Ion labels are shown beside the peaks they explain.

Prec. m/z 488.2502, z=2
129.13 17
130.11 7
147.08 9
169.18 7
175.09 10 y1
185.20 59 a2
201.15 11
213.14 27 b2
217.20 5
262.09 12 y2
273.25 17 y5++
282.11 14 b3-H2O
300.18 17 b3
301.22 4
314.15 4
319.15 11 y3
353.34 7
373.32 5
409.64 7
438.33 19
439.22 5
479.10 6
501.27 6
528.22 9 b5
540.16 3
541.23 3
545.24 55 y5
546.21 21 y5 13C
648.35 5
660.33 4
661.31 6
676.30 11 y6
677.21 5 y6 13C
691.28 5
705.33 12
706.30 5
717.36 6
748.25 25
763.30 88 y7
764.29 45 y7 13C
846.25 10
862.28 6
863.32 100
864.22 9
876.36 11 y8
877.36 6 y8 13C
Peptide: VLSMPEGSR [0.99]
Mods: none; Molecular formula: C40H70N12O14S; Error: +0.3 ppm; Cleavages seen: 8 of 8; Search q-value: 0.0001; Measured neutral mass: 974.486 Da

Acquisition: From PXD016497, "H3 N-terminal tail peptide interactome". The sample was prepared from Xenopus laevis. Conditions of this sample: material: egg extract; extract: biotinylated H3.3 N-terminal tail peptide pull-down, streptavidin beads. Peptides were produced with trypsin as the protease. The instrument in this experiment was Orbitrap Fusion; ions were fragmented by HCD. MS2 resolution: low (0.5 m/z tolerance).